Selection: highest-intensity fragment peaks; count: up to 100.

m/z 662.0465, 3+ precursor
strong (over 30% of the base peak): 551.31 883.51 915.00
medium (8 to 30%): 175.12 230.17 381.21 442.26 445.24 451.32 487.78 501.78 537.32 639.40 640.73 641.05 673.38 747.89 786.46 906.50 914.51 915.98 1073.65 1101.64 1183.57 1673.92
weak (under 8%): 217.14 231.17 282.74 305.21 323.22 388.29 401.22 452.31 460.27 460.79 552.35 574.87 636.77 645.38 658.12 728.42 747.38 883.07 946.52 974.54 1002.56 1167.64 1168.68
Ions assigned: {"305.21": "cleaved tag", "381.21": "b4(2+)", "442.26": "y5(2+)", "445.24": "b5(2+)", "451.32": "y1", "501.78": "b6(2+)", "551.31": "b7(2+)", "552.35": "y2", "639.40": "y3", "673.38": "b9(2+)", "786.46": "y4", "883.51": "y5", "1002.56": "b6", "1101.64": "b7"}
ID: [TMTpro]-QRGDQLVPFSTK[TMTpro], probability 99%
Modified residues: a TMTpro tag on the N-terminus and a TMTpro tag on K12 | Elemental formula: C76[13C]14H148N20[15N]4O25 | Theoretical neutral mass: 1983.1399 Da | Taxon: Homo sapiens | Neutral mass: 1983.118 Da | Order not fixed by the main ion series: Q1-D4

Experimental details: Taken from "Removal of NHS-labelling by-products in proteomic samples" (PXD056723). The study's record names Homo sapiens and Bos taurus. Experimental condition: strain: Expi293; material: cell line tryptic peptides; treatment: Tris quench. The digesting enzyme was trypsin. Peptides were fragmented with HCD and the spectra were recorded on Orbitrap Ascend.